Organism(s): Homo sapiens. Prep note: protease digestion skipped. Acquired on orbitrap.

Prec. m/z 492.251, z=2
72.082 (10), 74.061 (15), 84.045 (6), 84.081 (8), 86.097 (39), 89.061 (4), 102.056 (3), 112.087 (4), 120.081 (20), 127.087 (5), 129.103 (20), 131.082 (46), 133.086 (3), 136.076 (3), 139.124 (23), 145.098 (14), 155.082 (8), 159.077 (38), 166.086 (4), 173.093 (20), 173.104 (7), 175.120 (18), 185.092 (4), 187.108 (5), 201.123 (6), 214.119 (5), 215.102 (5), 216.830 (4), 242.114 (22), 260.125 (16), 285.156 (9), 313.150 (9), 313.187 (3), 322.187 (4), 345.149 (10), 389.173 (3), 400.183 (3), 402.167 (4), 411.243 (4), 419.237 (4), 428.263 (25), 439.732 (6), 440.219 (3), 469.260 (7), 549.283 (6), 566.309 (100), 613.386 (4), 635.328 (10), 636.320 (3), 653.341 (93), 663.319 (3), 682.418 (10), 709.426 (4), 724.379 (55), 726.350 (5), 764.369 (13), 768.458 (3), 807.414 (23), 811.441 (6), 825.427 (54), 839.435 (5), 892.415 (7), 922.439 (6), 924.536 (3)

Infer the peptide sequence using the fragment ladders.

For precursor m/z 492.251 and charge 2+: neutral mass 982.487 Da.

We read the y series from the C-terminus, starting from water plus a proton (19.018):
y1 175.120: +156.102 = R
y2 322.187: +147.067 = F
y3 469.260: +147.073 = F
y4 566.309: +97.049 = P
y5 653.341: +87.032 = S
y6 724.379: +71.038 = A
y7 825.427: +101.048 = T
Last y ion to MH+: 158.07 = a mass that would fit A + S, or G + T

b fragments, read from the N-terminus, starting with one proton (1.007):
b2 159.077: +158.070 = a mass that would fit A + S, or G + T
b3 260.125: +101.048 = T

Putting the steps together: [158.070]TASPFFR. This is not a full sequence.

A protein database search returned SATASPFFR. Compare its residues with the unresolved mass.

The gap of 158.070 is SA, calculated 158.069.
Its calculated mass is 982.487 Da, and the precursor gives 982.487.

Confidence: 0.99
Matched peaks:
- imm(T), 74.061
- imm(R-NH3), 112.087
- imm(F), 120.081
- a2, 131.082
- int. AT-CO, 145.098
- int. AT-H2O, 155.082
- b2, 159.077
- int. AT, 173.093
- y1, 175.120
- int. SP, 185.092
- b3-H2O, 242.114
- b3, 260.125
- b4-H2O, 313.150
- y2, 322.187
- b5-H2O, 400.183
- y8-H2O++, 439.732
- y8-NH3++, 440.219
- y3, 469.260
- y4-NH3, 549.283
- y4, 566.309
- y5-H2O, 635.328
- y5-NH3, 636.320
- y5, 653.341
- y6, 724.379
- y7-H2O, 807.414
- y7, 825.427